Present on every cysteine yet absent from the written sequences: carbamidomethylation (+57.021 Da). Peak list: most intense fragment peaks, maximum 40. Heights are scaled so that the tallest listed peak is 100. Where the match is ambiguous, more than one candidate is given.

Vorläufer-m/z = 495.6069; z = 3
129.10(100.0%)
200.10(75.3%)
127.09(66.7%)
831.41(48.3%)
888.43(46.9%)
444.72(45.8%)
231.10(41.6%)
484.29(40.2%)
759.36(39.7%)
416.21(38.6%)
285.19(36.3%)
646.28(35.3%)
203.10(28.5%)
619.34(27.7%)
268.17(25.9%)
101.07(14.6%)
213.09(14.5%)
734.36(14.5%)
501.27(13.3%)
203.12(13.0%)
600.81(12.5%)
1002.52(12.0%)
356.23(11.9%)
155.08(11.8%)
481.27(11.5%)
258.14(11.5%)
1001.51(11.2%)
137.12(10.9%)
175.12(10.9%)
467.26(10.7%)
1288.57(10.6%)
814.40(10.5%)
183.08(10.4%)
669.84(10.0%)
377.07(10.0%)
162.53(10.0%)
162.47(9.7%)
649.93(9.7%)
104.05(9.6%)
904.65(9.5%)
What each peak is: imm. Q 101.07, GP-CO internal 127.09, a1 129.10, GP internal 155.08, AQ internal 200.10, PD internal 213.09, y2-NH3 258.14, b2-NH3 268.17, b2 285.19, b3 356.23, y7^2+ 416.21, y8^2+ 444.72, b4-NH3 467.26, b4 484.29, y9^2+ 501.27, y11^2+ 600.81, y5 619.34, b12^2+ 669.84, y6 734.36, y7-NH3 814.40, y7 831.41, y8 888.43, y9 1001.51, y9 isotope 1002.52
Rank 1: [Carbamyl]-LKAQLGPDESKQK
Estimated confidence: near certain
Formula: C63H109N19O22
Theoretical neutral mass: 1483.7995 Da
Mass error: -0.4 ppm
Bond coverage: 8 of 12
Residues the ladder does not order: L1-K2, E9-Q12

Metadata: The sample was prepared from Homo sapiens. Sample conditions: material: UPS1 protein standard spike-in; dose: 600 fmol UPS1; method: Q Exactive shotgun LC-MS/MS. enzyme=trypsin. Spectra were acquired by HCD fragmentation.